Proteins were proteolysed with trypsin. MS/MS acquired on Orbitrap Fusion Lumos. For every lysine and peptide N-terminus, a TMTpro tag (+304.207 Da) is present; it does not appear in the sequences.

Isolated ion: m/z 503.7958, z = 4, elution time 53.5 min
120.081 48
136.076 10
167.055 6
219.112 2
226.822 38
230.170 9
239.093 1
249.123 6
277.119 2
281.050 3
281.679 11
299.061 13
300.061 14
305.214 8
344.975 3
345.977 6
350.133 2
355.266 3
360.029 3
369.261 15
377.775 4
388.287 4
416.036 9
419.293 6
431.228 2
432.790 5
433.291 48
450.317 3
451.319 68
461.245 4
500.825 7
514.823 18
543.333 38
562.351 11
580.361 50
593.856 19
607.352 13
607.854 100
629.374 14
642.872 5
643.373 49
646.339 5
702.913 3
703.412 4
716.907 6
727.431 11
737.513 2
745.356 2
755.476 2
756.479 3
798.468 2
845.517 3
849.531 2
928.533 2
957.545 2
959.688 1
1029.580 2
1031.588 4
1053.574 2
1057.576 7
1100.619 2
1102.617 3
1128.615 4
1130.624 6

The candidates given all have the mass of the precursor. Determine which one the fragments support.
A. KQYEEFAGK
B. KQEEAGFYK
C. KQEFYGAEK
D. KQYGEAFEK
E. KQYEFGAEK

D, that is, KQYGEAFEK. Matched b and y ions per candidate: 5 for A, 4 for B, 6 for C, 12 for D and 7 for E.

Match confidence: near certain
Fragment assignments:
- 120.081: Imm-F
- 136.076: Imm-Y
- 219.112: internal AF
- 249.123: internal FE-CO
- 277.119: internal FE
- 281.679: y2-H2O^2+
- 305.214: tag ion
- 350.133: internal YGE
- 369.261: b1^2+
- 433.291: b2^2+
- 451.319: y1
- 514.823: b3^2+
- 543.333: b4^2+
- 562.351: y2-H2O
- 580.361: y2
- 607.854: b5^2+
- 643.373: b6^2+
- 716.907: b7^2+
- 727.431: y3
- 737.513: b1
- 798.468: y4